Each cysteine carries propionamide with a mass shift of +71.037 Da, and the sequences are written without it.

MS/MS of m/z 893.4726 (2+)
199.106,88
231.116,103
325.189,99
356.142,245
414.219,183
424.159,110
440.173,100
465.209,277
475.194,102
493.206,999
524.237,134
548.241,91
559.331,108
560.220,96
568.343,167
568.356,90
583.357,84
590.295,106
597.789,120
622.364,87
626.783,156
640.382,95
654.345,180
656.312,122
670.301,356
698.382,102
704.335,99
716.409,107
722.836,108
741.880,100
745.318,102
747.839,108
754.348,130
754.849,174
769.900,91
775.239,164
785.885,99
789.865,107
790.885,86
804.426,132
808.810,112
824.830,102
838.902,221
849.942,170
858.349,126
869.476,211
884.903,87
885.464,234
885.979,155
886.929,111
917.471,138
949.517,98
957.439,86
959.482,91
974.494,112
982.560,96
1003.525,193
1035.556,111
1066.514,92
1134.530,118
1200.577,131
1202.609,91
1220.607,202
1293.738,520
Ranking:
* PEEHPTLLTEAPLNPK: 70%
Labelled peaks: 199.106 a2+, 356.142 b3+, 465.209 a4+, 475.194 b4-H2O+, 493.206 b4+, 568.343 y5+, 622.364 y6-NH3+, 869.476 y8+, 917.471 b8+, 982.560 y9+, 1200.577 b11-H2O+, 1293.738 y12+

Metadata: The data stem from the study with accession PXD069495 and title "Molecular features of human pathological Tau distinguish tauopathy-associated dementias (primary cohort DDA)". Organism of origin: Homo sapiens. Pathological Tau was isolated from post-mortem brains of people with different tauopathies (Alzheimer disease, familial AD, chronic traumatic encephalopathy, corticobasal degeneration, Pick's disease, progressive supranuclear palsy, dementia with Lewy bodies) and healthy controls to map disease-specific post-translational modifications. This subset holds data-dependent acquisition runs of sarkosyl-insoluble Tau fractions from Alzheimer disease and chronic traumatic encephalopathy cases. Sample details: material: cerebral cortex; clinical group: chronic traumatic encephalopathy; extract: sarkosyl-insoluble fraction. Proteolysis was carried out with trypsin. Instrument used: timsTOF Pro.